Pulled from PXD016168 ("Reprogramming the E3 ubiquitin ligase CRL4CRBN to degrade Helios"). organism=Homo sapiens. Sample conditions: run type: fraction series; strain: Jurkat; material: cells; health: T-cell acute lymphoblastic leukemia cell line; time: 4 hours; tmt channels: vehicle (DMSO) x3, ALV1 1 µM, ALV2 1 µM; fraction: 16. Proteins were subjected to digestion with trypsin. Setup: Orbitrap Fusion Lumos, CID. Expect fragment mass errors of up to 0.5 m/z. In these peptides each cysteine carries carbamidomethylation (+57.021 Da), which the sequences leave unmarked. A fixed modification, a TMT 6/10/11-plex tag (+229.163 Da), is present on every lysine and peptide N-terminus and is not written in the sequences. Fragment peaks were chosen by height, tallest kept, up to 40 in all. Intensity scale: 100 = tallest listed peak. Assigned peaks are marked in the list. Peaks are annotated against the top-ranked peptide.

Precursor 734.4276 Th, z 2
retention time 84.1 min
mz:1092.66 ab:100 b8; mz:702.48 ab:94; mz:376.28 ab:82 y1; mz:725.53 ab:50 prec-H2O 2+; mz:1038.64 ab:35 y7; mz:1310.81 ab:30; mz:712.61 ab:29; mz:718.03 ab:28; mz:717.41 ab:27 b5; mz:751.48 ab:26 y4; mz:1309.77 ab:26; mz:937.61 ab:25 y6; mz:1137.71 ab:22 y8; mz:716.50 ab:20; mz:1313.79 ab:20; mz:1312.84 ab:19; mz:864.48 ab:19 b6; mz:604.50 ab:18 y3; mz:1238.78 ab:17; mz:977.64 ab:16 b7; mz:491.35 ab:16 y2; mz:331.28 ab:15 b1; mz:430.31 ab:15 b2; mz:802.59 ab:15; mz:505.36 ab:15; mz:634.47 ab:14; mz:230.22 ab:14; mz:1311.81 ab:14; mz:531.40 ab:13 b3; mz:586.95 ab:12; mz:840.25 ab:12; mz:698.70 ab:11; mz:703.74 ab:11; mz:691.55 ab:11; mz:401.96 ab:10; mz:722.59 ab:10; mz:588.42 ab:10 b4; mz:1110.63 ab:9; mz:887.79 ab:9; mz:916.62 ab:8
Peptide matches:
- TVTGEFIDK (confidence 99%)
Formula: C61[13C]8H112N12[15N]2O20
Calculated monoisotopic mass: 1466.8386 Da
Intensity explained: 52%
Protein: Immunoglobulin superfamily member 3 (IGSF3, O75054)
Organism: Homo sapiens